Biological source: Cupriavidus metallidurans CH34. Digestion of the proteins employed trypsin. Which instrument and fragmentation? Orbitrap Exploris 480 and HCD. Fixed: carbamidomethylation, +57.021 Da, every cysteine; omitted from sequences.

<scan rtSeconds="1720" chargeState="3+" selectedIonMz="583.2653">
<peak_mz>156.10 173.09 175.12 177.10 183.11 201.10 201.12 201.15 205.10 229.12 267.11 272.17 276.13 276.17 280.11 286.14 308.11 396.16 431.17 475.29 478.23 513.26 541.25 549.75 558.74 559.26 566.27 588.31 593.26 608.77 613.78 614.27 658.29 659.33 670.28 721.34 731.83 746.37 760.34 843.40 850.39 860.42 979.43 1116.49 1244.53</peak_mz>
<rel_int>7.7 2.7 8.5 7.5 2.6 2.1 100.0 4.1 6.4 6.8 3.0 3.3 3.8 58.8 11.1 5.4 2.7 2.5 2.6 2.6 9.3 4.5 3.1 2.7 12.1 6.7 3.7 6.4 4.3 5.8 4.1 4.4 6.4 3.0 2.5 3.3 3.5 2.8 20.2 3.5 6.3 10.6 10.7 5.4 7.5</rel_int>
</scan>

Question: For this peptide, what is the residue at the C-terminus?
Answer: Arginine (R)

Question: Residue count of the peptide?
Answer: 15 residues long.

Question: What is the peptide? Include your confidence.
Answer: {"DIGFAQHEEKDSN(deam)TR": "99%"}

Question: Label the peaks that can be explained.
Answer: 175.12 y1, 177.10 int(GF-CO), 201.12 a2, 205.10 int(GF), 229.12 b2, 267.11 int(HE), 276.13 int(GFA), 276.17 y2, 286.14 b3, 478.23 y4, 549.75 y9-H2O^2+, 558.74 y9^2+, 593.26 y5, 613.78 y10-H2O^2+, 614.27 y10-NH3^2+, 658.29 y11^2+, 721.34 y6, 731.83 y12^2+, 760.34 y13^2+, 850.39 y7, 979.43 y8, 1116.49 y9, 1244.53 y10

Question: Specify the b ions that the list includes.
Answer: b2 and b3.

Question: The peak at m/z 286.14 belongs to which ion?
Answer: You are looking at b3 at m/z 286.14, which corresponds to the first 3 residues (DIG), charge 1+.